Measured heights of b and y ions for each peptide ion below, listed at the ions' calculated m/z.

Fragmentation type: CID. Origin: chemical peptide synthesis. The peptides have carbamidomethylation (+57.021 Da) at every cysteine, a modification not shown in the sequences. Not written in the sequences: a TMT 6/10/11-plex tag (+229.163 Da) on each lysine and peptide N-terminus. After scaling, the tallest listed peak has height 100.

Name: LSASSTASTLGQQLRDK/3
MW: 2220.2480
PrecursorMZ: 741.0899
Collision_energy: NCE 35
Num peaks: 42
324.206 1 y3^2+
343.254 18 b1
376.276 46 y1
380.748 3 y4^2+
430.286 13 b2
444.777 2 y5^2+
491.303 14 y2
501.323 12 b3
508.806 5 y6^2+
537.317 7 y7^2+
588.355 13 b4
593.859 9 y8^2+
644.383 10 y9^2+
647.404 8 y3
675.387 15 b5
687.899 14 y10^2+
723.417 40 y11^2+
760.488 4 y4
773.941 18 y12^2+
776.435 11 b6
817.457 15 y13^2+
847.472 16 b7
860.973 38 y14^2+
865.984 9 b15^2+
888.546 7 y5
896.492 27 y15^2+
923.497 77 b16^2+
934.504 10 b8
940.008 100 y16^2+
1016.605 4 y6
1035.552 12 b9
1073.626 15 y7
1148.636 6 b10
1186.711 5 y8
1205.657 5 b11
1287.758 3 y9
1333.716 3 b12
1374.790 4 y10
1445.827 2 y11
1461.775 1 b13
1546.875 1 y12
1720.939 1 y14

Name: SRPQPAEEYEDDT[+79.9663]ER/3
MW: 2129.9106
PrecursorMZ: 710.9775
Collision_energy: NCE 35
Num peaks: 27
285.682 2 b3^2+
304.162 18 y2
349.711 2 b4^2+
433.756 2 b6^2+
473.303 3 b2
485.176 5 y3
498.277 8 b7^2+
504.171 2 y7^2+
562.799 23 b8^2+
570.356 2 b3
600.203 7 y4
633.214 4 y9^2+
644.330 21 b9^2+
668.732 13 y10^2+
698.415 3 b4
766.365 100 b11^2+
823.878 52 b12^2+
844.272 3 y6
866.505 23 b6
907.865 1 y14^2+
914.385 4 b13^2+
978.907 9 b14^2+
995.547 2 b7
1007.335 3 y7
1124.590 1 b8
1136.378 1 y8
1265.421 1 y9

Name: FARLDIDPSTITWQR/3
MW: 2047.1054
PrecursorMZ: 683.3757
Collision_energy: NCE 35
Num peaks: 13
302.692 1 b3^2+
416.748 15 b5^2+
473.290 2 b6^2+
494.764 2 y8^2+
530.803 100 b7^2+
590.305 2 y4
729.911 1 b11^2+
780.435 2 b12^2+
937.504 1 b14^2+
945.572 2 b6
988.521 37 y8
1060.599 1 b7
1216.632 2 y10

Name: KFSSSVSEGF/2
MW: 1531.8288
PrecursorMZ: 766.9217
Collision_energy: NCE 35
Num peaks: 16
439.182 2 y4
498.300 54 b5^2+
547.834 59 b6^2+
587.428 11 b1
591.350 72 b7^2+
625.283 2 y6
655.871 100 b8^2+
684.382 96 b9^2+
734.497 7 b2
821.529 4 b3
908.561 5 b4
946.415 2 y9
995.593 11 b5
1094.661 18 b6
1181.693 7 b7
1310.736 1 b8

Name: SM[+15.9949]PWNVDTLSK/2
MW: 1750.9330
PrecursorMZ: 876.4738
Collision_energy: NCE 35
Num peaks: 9
376.276 17 y1
463.308 17 y2
464.238 17 b2
677.440 100 y4
792.466 33 y5
1005.578 17 y7
1075.508 50 b7
1288.710 67 y9
1289.640 33 b9

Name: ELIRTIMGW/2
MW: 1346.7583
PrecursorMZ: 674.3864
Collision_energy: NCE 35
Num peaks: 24
205.097 14 y1
262.119 31 y2
359.213 62 b1
371.245 40 b4^2+
382.200 4 y6^2+
393.159 18 y3
421.768 30 b5^2+
438.742 8 y7^2+
472.297 47 b2
478.311 40 b6^2+
495.284 6 y8^2+
506.243 50 y4
543.831 98 b7^2+
572.341 95 b8^2+
585.381 57 b3
607.291 15 y5
741.482 14 b4
763.392 37 y6
842.530 32 b5
876.476 48 y7
955.614 22 b6
989.560 100 y8
1086.654 22 b7
1143.676 23 b8

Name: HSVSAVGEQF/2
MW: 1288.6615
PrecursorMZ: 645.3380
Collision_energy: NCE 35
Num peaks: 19
294.145 10 y2
356.203 5 b5^2+
367.229 4 b1
405.737 12 b6^2+
423.187 1 y3
434.248 13 b7^2+
454.261 2 b2
480.209 6 y4
498.769 28 b8^2+
553.330 19 b3
562.799 100 b9^2+
579.277 20 y5
711.399 25 b5
737.346 6 y7
810.467 74 b6
836.415 1 y8
867.489 12 b7
923.447 1 y9
996.531 33 b8